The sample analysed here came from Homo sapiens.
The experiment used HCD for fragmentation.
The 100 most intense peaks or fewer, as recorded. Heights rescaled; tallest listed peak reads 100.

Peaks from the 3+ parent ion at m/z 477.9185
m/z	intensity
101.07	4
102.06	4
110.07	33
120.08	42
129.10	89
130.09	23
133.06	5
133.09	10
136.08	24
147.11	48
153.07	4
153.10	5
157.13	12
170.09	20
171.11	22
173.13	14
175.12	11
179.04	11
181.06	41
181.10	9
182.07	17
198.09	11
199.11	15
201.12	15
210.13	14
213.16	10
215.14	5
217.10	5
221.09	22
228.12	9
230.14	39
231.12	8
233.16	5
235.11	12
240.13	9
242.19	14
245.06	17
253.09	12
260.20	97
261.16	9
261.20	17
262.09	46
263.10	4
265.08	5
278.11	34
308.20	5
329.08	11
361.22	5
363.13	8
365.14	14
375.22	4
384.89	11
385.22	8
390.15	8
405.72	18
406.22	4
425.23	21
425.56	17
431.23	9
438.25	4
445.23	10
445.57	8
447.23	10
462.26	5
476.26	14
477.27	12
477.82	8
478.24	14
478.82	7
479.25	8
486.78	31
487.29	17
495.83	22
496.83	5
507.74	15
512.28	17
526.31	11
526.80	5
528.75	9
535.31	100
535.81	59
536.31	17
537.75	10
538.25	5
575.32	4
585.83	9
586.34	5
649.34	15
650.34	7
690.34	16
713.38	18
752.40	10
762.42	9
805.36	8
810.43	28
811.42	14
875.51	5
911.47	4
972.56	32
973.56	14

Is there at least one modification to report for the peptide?
Yes. Modification(s): oxidation on M2.

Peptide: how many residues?
Residues: 12.

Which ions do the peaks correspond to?
y1 +K (147.11) | y2 +L (260.20) | y3 +D (375.22) | y4 +H (512.28) | y5 +H (649.34) | y6 +L (762.42) | y7 +L (875.51) | y7++ (438.25) | y8 +P (972.56) | y8++ (486.78) | y9++ +P (535.31) | y10++ +T (585.83) | b2 +NM(ox) (262.09) | b3 +T (363.13) | y1-H2O (129.10) | y1-NH3 (130.09) | y2-H2O (242.19) | y9-H2O++ (526.31) | b2-CH4SO (198.09) | b2-NH3 (245.06) | int. PPL (308.20) | int. HHD (390.15) | immonium H (110.07) | y2 isotope (261.20) | y8++ isotope (487.29) | y9-H2O++ isotope (526.80) | y9++ isotope (535.81) | y9++ 2nd isotope (536.31) | y10++ isotope (586.34) | y5 isotope (650.34) | y8 isotope (973.56)

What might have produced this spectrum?
NM(ox)TPPLLHHDLK
Estimated confidence: secure

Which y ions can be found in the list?
y1, y2, y3, y4, y5, y6, y7, y8, y9 and y10.

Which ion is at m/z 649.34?
The m/z 649.34 peak is y5, meaning the last 5 residues (HHDLK), charge 1+.